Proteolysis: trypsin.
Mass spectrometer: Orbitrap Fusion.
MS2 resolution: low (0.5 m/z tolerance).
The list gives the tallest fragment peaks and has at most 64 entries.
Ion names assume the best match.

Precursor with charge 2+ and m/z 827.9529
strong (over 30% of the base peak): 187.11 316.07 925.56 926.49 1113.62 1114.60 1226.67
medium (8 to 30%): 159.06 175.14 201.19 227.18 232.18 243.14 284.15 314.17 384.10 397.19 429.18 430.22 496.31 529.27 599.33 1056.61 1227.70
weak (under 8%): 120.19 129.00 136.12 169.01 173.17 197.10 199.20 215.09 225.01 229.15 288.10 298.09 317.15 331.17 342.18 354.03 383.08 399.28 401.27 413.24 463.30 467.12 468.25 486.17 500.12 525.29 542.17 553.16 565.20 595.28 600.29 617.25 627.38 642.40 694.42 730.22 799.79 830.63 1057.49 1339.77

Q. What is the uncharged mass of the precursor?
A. 1653.891 Da, found by subtracting 1.00728 from the m/z and multiplying the difference by 2.

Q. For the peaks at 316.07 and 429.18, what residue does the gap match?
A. The residue matching the gap of 113.11 is leucine or isoleucine (L/I), residue mass 113.08.

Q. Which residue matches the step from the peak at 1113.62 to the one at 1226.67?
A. Subtraction gives 113.05, which matches the residue mass of leucine or isoleucine (L/I) (113.08).

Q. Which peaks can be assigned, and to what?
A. {"y(1) +R": 175.14, "y(2) +G": 232.18, "y(3) +V": 331.17, "y(4) +V": 430.22, "y(5) +V": 529.27, "y(6) +I": 642.40, "y(8) +PW": 925.56, "y(8)(2+)": 463.30, "y(9) +M": 1056.61, "y(10) +G": 1113.62, "y(11) +L": 1226.67, "y(12) +L": 1339.77, "b(2) +DA": 187.11, "b(3) +E": 316.07, "b(4) +L": 429.18, "b(5) +L": 542.17, "b(6) +G": 599.33, "b(7) +M": 730.22, "y(2)-NH3": 215.09, "y(3)-NH3": 314.17, "y(4)-NH3": 413.24, "b(2)-H2O": 169.01, "b(3)-H2O": 298.09, "b(5)-NH3": 525.29, "a(3)": 288.10, "a(4)": 401.27, "b(6) M+1": 600.29, "y(8) M+1": 926.49, "y(9) M+1": 1057.49, "y(10) M+1": 1114.60, "y(11) M+1": 1227.70}

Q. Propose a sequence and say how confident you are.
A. DAELLGMPWIVVVGR
Confidence: 99%